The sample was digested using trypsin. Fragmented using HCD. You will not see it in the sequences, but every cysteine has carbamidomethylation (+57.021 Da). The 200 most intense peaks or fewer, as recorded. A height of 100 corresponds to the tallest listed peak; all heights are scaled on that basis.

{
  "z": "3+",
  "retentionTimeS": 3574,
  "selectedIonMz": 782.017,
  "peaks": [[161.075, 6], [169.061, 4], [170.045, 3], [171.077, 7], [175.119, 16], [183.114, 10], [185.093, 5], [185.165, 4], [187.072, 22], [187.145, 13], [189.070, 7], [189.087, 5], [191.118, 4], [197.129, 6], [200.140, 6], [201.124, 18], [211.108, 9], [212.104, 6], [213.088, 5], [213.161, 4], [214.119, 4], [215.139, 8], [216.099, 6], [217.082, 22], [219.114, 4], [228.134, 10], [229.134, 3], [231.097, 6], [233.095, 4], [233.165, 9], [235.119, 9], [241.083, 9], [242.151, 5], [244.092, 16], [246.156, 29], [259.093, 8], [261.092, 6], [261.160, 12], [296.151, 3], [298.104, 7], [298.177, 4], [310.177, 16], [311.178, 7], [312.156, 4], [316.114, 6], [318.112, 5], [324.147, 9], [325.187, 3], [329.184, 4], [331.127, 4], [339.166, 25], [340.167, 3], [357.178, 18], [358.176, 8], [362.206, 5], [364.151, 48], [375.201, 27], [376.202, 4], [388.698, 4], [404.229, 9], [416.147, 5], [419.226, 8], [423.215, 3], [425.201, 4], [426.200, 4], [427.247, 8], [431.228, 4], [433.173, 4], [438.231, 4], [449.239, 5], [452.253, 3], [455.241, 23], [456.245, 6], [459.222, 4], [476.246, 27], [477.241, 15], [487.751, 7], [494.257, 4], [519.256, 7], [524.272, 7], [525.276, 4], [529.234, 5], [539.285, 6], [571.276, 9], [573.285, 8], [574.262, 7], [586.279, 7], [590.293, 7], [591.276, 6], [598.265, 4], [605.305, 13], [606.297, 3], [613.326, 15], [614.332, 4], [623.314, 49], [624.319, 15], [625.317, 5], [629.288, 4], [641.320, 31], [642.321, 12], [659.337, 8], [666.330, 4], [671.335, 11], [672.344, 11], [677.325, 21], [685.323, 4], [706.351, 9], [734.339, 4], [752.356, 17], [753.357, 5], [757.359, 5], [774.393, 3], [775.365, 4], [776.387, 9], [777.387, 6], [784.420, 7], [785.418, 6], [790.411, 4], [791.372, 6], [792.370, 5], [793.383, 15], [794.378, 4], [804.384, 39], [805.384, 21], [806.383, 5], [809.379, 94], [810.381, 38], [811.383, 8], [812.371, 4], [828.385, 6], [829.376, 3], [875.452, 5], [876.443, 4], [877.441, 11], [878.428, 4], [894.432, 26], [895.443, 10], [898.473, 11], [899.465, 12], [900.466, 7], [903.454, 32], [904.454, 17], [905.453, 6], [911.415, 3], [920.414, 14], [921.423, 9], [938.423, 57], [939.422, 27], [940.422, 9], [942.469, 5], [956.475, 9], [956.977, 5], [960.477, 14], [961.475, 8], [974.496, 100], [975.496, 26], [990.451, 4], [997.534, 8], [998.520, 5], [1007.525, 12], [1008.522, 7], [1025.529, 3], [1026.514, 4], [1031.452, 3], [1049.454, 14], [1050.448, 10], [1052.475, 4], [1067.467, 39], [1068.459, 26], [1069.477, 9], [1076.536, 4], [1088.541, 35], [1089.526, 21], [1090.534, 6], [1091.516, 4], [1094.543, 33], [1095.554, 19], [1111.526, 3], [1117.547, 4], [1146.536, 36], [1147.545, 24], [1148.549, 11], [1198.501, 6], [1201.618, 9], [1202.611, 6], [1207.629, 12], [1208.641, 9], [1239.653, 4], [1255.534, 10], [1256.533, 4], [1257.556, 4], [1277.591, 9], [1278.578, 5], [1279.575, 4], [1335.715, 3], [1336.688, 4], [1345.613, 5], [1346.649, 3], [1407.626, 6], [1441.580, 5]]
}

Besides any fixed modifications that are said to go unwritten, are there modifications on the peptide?
None.

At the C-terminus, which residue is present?
Arginine, symbol R.

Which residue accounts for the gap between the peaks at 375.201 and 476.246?
Taking the difference yields 101.045, in agreement with threonine (T), residue mass 101.048.

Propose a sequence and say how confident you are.
AFVHWYVGEGMEEGEFTEAR
Chance of being right: 99%
Other contenders: none

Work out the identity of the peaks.
int. GM-CO 161.08
int. GE-H2O 169.06
y1 175.12
int. GE 187.07
int. GM 189.07
a2 191.12
int. TE-H2O 213.09
b2 219.11
y2-NH3 229.13
int. TE 231.10
int. ME-CO 233.10
int. EE-H2O 241.08
int. GEG 244.09
y2 246.16
int. EE 259.09
int. ME 261.09
int. HW-CO 296.15
int. EEG-H2O 298.10
y5++ 312.16
int. EEG 316.11
int. EGM 318.11
int. HW 324.15
y3-NH3 358.18
y3 375.20
y3 isotope 376.20
int. VHW 423.22
a4 427.25
b4 455.24
b4 isotope 456.25
y4-NH3 459.22
y4 476.25
int. VHWY 586.28
y5-H2O 605.31
y5-NH3 606.30
a5 613.33
a5 isotope 614.33
y5 623.31
y5 isotope 624.32
y5 2nd isotope 625.32
b5 641.32
b5 isotope 642.32
y6-H2O 734.34
y6 752.36
y6 isotope 753.36
a6 776.39
a6 isotope 777.39
y7-H2O 791.37
y7-H2O isotope 792.37
b6 804.38
b6 isotope 805.38
b6 2nd isotope 806.38
y7 809.38
y7 isotope 810.38
y7 2nd isotope 811.38
a7 875.45
b7 903.45
b7 isotope 904.45
b7 2nd isotope 905.45
y8-H2O 920.41
y8-H2O isotope 921.42
y8 938.42
y8 isotope 939.42
y8 2nd isotope 940.42
b8-H2O 942.47
b8 960.48
b8 isotope 961.48
y9-H2O 1049.45
y9 1067.47
b9 1089.53
b9 isotope 1090.53
b10 1146.54
b10 isotope 1147.55
b10 2nd isotope 1148.55
y10 1198.50
y11 1255.53
y11 isotope 1256.53
b11 1277.59
y13 1441.58
Another precursor seems to contribute: LTTDPHFSESGTAVNLFVDYK [z=3] - b2 215.14, y2 310.18, y3 425.20, y4 524.27, y6 784.42, y7 898.47, y8 997.53